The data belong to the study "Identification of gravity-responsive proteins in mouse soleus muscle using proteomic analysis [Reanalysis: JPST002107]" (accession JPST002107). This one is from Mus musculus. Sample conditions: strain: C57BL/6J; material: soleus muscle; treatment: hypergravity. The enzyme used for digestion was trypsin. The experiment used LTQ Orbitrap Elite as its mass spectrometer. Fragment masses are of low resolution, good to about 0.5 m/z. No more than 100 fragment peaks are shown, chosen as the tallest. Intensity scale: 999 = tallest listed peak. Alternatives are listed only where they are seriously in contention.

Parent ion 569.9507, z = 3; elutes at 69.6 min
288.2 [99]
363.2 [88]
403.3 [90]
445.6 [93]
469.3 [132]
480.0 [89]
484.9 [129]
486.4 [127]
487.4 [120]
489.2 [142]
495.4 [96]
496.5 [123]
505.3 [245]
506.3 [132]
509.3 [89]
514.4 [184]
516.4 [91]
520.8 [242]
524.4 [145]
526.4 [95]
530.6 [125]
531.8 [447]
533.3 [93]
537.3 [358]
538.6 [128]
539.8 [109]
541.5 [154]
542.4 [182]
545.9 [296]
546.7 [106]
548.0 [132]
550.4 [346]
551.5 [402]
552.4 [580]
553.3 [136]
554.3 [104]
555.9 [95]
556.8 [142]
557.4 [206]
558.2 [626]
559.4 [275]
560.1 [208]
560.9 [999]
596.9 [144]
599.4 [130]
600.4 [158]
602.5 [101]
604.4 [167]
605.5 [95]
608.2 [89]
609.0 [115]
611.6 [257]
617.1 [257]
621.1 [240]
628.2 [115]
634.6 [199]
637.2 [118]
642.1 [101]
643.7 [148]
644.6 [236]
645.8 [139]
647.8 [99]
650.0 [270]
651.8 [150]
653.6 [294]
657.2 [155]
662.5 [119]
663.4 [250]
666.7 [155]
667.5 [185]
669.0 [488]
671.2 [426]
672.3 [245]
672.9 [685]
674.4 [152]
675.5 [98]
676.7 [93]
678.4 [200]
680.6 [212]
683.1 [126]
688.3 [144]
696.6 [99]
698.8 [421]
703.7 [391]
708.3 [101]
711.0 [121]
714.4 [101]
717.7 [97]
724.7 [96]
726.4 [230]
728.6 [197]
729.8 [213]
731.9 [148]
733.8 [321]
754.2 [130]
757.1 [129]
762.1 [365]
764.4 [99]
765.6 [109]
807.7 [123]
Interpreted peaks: 669.0 y10(2+), 550.4 y4, 733.8 y11(2+), 545.9 y8(2+), 611.6 y9(2+), 663.4 y5, 711.0 b11(2+), 288.2 y2, 403.3 y3
Assignment: ELEDMNQK[+57.0215]LFDLR
Probability: 60%
Alternatives: ELEDM[+57.0215]NQKLFDLR, probability 10%
These differ only in where the modification sits.